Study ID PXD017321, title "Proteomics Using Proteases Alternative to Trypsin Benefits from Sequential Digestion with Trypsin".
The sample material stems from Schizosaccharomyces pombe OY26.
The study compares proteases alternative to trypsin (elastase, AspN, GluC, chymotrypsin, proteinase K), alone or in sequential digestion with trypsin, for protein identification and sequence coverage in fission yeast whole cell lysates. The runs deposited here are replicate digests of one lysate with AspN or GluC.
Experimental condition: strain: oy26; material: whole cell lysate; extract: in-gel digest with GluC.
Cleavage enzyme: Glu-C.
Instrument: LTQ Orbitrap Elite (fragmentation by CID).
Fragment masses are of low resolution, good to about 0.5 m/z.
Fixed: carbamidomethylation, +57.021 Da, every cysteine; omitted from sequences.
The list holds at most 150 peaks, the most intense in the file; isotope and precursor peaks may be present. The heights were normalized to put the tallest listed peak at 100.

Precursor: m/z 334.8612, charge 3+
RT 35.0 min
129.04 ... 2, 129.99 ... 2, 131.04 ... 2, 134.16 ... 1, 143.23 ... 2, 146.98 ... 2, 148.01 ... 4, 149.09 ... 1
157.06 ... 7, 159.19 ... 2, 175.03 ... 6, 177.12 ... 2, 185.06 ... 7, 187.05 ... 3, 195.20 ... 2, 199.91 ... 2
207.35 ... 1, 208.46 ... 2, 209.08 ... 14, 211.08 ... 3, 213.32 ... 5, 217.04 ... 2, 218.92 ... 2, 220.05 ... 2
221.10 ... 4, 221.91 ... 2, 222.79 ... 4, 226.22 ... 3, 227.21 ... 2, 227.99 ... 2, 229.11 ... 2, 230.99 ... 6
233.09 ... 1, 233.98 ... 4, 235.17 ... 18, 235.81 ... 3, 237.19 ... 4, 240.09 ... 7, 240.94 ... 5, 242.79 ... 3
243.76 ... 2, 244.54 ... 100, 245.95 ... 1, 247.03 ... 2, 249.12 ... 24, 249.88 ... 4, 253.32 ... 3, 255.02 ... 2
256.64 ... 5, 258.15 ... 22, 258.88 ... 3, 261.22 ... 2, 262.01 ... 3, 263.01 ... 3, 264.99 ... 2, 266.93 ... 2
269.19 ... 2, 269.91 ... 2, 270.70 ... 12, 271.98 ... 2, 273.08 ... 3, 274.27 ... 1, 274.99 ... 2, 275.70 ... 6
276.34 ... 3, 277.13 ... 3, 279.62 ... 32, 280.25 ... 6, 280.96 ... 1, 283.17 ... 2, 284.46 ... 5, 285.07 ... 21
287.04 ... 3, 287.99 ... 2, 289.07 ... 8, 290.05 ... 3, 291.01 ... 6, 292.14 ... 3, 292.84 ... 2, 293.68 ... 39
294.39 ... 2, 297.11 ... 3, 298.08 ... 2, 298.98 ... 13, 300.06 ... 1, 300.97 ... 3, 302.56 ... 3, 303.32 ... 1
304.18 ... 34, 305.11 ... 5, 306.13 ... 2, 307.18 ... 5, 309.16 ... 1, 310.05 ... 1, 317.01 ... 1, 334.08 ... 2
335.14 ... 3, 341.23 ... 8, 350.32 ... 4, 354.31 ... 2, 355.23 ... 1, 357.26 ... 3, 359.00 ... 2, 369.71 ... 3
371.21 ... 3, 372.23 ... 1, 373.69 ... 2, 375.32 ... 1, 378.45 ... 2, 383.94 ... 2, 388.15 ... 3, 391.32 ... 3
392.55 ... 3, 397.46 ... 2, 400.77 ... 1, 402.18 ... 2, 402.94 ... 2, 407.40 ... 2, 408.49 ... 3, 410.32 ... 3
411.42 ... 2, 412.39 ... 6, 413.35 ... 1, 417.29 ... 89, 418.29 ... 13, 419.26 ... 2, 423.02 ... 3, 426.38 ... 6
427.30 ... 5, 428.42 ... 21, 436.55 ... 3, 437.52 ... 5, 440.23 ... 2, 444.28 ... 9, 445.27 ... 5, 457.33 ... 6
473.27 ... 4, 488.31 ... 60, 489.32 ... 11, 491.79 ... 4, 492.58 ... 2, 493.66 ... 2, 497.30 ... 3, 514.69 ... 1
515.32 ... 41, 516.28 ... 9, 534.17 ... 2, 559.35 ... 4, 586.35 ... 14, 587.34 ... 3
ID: LRSSAAIRE - high
Modifications: none
Calculated monoisotopic mass: 1001.5618 Da
Backbone bonds with an ion: 6 of 8
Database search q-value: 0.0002
Protein: Inosine-5'-monophosphate dehydrogenase (gua1, O14344)
Protein positions: 502-510
Organism: Schizosaccharomyces pombe
Order taken from the database: L1-S3
What each peak is: 209.08 = y3^2 | 244.54 = y4^2 | 249.12 = b5-H2O^2 | 258.15 = b5^2 | 293.68 = b6^2 | 304.18 = y2 | 357.26 = b3 | 417.29 = y3 | 418.29 = y3+i | 428.42 = b8^2 | 444.28 = b4 | 488.31 = y4 | 489.32 = y4+i | 515.32 = b5 | 516.28 = b5+i | 559.35 = y5 | 586.35 = b6 | 587.34 = b6+i